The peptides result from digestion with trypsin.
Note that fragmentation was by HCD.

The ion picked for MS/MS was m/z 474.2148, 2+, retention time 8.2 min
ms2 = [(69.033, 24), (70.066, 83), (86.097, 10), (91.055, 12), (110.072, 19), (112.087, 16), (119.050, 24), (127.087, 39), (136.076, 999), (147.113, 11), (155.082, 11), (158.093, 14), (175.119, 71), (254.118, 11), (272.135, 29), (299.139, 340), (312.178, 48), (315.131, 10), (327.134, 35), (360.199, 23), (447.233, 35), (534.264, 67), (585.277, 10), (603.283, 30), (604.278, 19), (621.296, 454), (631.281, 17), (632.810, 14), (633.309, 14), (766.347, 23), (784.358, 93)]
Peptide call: YYSSSANR [high, 99%]
Monoisotopic mass: 946.4145 Da
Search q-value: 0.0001
Observed mass: 946.415 Da
Stretches of unproven order: A6-N7
Fragment assignments:
136.076  Y immonium
621.296  y6+
299.139  a2+
784.358  y7+
175.119  y1+
534.264  y5+
447.233  y4+
327.134  b2+
603.283  y6-H2O+
272.135  y2-NH3+
766.347  y7-H2O+
360.199  y3+
112.087  R-NH3 immonium
158.093  y1-NH3+